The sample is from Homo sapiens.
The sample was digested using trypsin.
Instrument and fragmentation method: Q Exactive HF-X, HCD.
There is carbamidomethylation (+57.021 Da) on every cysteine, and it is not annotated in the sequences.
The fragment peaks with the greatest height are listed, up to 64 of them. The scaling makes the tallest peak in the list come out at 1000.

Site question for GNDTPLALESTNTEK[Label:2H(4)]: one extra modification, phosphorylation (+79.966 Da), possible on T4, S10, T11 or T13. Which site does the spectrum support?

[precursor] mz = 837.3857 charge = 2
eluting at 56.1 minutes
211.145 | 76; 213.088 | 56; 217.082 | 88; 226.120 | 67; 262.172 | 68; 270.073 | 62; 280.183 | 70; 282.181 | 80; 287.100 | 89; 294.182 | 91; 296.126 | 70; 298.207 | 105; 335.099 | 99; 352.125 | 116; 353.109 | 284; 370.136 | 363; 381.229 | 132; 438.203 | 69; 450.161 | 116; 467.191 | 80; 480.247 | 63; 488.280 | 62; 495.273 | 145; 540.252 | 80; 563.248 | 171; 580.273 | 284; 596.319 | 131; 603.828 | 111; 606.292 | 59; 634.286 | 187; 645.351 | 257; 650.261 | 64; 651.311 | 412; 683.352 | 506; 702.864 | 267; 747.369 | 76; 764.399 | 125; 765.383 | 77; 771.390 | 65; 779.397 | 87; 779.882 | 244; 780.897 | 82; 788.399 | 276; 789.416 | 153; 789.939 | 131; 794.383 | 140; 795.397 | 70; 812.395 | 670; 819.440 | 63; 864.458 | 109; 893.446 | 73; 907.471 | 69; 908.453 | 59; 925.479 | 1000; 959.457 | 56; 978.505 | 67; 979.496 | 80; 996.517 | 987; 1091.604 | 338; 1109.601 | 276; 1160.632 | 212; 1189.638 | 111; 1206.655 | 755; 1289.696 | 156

The modified site is T4, giving GNDT[Phospho]PLALESTNTEK[Label:2H(4)]. Supporting ion data: y8 at 925.479, y9 at 996.517 and y11 at 1206.655. Fit: T4, not S10. The modification must be on T4, not on T11, to fit y8 at 925.479, y9 at 996.517 and y11 at 1206.655. Checked against y8 at 925.479, y9 at 996.517 and y11 at 1206.655: T4 fits, no fit for T13.

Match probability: 99%
Interpreted peaks:
m/z 280.18: y2
m/z 381.23: y3
m/z 495.27: y4
m/z 596.32: y5
m/z 683.35: y6
m/z 812.40: y7
m/z 925.48: y8
m/z 996.52: y9
m/z 1109.60: y10
m/z 1206.66: y11
m/z 603.83: y11++
m/z 287.10: b3
m/z 262.17: y2-H2O
m/z 794.38: y7-H2O
m/z 907.47: y8-H2O
m/z 908.45: y8-NH3
m/z 978.51: y9-H2O
m/z 979.50: y9-NH3
m/z 1189.64: y11-NH3
m/z 1289.70: y12-H3PO4
m/z 645.35: y12-H3PO4++
m/z 702.86: y13-H3PO4++
m/z 270.07: b3-NH3
m/z 370.14: b4-H3PO4
m/z 467.19: b5-H3PO4
m/z 580.27: b6-H3PO4
m/z 651.31: b7-H3PO4
m/z 764.40: b8-H3PO4
m/z 893.45: b9-H3PO4
m/z 788.40: precursor-H3PO4++
m/z 211.15: int PL
m/z 217.08: int ES
m/z 282.18: int PLA